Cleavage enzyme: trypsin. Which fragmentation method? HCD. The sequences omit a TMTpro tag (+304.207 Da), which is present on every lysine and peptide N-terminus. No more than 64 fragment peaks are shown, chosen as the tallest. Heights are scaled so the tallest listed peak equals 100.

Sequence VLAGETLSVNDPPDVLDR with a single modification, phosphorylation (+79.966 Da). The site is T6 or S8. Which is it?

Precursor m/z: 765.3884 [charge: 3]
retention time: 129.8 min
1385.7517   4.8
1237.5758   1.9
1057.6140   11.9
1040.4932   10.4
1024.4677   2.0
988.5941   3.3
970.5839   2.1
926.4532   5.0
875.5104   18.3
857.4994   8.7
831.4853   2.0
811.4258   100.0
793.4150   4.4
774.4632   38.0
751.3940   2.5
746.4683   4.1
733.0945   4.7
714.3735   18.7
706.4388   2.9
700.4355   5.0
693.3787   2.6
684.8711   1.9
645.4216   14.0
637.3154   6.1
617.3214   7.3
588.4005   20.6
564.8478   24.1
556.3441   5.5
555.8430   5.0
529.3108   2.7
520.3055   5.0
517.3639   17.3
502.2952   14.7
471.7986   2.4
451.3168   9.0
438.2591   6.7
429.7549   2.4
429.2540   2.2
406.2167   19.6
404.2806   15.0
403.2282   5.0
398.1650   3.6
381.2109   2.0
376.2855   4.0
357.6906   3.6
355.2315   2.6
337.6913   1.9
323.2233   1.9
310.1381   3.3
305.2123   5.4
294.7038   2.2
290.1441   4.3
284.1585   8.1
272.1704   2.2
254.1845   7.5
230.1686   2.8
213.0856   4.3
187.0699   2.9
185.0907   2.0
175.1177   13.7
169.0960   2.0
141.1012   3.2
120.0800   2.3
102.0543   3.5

The modification is on S8: VLAGETLS[+79.9663]VNDPPDVLDR. b6+ at 875.5104 and b7+ at 988.5941 can be explained by S8 but not by T6.

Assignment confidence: near certain, 99%
Peaks accounted for:
811.4258 → y7+
774.4632 → b5+
588.4005 → b3+
406.2167 → y7++
714.3735 → y6+
875.5104 → b6+
517.3639 → b2+
404.2806 → b1+
502.2952 → y4+
645.4216 → b4+
175.1177 → y1+
1057.6140 → b8-H3PO4+
1040.4932 → y9+
857.4994 → b6-H2O+
617.3214 → y5+
637.3154 → internal PPDVLD
305.2123 → whole tag
403.2282 → y3+
926.4532 → y8+
1385.7517 → b11-H3PO4+
793.4150 → y7-H2O+
290.1441 → y2+
213.0856 → internal DP
746.4683 → a5+
376.2855 → a1+
357.6906 → y6++
102.0543 → E immonium
310.1381 → internal DPP
988.5941 → b7+
187.0699 → internal GE
970.5839 → b7-H2O+
185.0907 → internal DP-CO